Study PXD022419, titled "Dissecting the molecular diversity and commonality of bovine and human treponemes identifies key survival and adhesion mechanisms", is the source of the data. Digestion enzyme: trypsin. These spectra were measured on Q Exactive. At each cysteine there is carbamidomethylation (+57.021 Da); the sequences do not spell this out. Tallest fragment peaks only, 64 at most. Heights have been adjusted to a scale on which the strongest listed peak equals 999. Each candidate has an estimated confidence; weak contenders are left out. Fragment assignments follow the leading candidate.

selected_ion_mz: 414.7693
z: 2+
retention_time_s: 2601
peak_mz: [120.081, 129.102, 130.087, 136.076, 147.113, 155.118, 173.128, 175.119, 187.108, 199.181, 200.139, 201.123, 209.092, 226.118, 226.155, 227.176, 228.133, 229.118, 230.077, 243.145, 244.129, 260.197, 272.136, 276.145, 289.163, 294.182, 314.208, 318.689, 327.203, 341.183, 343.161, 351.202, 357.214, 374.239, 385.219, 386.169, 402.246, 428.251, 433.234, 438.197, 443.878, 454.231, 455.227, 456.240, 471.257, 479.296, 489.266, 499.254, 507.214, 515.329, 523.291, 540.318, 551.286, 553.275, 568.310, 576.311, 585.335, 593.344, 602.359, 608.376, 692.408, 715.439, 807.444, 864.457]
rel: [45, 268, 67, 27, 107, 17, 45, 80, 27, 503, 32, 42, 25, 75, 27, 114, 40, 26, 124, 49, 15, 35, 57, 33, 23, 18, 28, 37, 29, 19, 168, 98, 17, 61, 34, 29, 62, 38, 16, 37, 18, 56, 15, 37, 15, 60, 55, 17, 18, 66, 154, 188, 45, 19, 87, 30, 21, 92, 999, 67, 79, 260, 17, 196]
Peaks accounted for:
y5 602.359
a2 199.181
y6 715.439
b2 227.176
y1 175.119
y4 515.329
y3 402.246
y2-NH3 272.136
LS-CO internal 173.128
LS internal 201.123
IN internal 228.133
SIIN internal 428.251
y3-NH3 385.219
IN-CO internal 200.139
b3 314.208
y2 289.163
y5-NH3 585.335
Hits: {"ILSIINR": "almost certain, 99%"}
Mods: none
Calculated mass: 827.5229 Da
Precursor mass error: +1.4 ppm
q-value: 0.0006
Measured neutral mass: 827.524 Da
Order not fixed by the main ion series: none